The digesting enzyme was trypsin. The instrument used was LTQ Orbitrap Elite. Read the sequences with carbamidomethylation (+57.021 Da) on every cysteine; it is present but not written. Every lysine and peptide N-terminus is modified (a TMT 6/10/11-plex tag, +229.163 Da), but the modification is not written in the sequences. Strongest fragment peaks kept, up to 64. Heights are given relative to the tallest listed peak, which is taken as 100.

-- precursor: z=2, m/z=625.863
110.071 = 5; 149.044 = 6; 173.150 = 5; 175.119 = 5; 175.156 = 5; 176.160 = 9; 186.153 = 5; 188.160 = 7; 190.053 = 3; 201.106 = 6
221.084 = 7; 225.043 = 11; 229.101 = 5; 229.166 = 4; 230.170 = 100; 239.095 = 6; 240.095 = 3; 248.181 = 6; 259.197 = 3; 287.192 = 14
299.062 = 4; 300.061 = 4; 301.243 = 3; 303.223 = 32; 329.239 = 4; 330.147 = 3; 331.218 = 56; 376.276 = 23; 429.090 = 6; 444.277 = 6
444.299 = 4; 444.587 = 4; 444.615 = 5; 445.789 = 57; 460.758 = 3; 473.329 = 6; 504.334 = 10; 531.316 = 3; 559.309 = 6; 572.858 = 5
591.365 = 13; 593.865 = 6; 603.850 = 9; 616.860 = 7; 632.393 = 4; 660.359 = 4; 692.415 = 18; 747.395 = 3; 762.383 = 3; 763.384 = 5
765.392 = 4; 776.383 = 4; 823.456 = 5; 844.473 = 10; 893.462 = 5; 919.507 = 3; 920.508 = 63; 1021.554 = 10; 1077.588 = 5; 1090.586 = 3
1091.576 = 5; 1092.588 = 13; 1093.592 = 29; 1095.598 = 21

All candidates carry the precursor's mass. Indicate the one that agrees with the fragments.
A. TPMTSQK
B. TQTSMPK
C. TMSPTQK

A = TPMTSQK. Series b and y, matched ions: 11 for A, 5 for B and 6 for C.

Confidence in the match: 0.99
What each peak is: 230.170 = cleaved tag, 303.223 = a1, 330.147 = internal PMT, 331.218 = b1, 376.276 = y1, 460.758 = y6^2, 504.334 = y2, 531.316 = a3, 559.309 = b3, 591.365 = y3, 616.860 = parent-H2O^2, 660.359 = b4, 692.415 = y4, 747.395 = b5, 823.456 = y5, 920.508 = y6